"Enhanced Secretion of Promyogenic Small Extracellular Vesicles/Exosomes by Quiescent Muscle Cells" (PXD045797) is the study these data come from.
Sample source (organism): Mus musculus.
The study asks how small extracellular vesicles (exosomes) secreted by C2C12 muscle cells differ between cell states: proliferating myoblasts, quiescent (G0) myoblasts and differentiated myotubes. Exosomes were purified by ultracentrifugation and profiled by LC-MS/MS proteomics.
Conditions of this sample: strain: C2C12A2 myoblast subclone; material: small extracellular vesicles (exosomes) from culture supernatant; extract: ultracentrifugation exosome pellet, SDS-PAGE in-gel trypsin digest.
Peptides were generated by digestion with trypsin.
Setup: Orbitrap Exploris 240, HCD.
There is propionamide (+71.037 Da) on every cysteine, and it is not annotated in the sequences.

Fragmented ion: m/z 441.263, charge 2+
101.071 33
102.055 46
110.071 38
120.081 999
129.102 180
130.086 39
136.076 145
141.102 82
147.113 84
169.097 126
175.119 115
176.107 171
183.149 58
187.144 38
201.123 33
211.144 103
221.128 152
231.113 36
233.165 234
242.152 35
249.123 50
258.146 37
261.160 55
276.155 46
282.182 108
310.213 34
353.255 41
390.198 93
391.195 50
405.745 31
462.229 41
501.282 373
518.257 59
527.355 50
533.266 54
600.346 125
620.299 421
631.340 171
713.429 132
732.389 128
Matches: {"APLVPTQR": "almost certain"}
Elemental formula: C39H68N12O11
Calculated monoisotopic mass: 880.5131 Da
Protein: Podoplanin (Pdpn, Q62011)
Location: 66-73
Protein's organism: Mus musculus
Measured neutral mass: 880.511 Da
Stretches of unproven order: P5-Q7
Peak assignments: 101.07 [imm. Q], 141.10 [a2], 169.10 [b2], 175.12 [y1], 282.18 [b3], 310.21 [int PLV], 405.75 [y7++], 501.28 [y4], 600.35 [y5], 713.43 [y6]
Probably mixed in: FTLQNEK (2+, m/z 440.23): 147.11 [y1], 249.12 [b2], 276.16 [y2], 390.20 [y3], 518.26 [y4], 631.34 [y5], 732.39 [y6]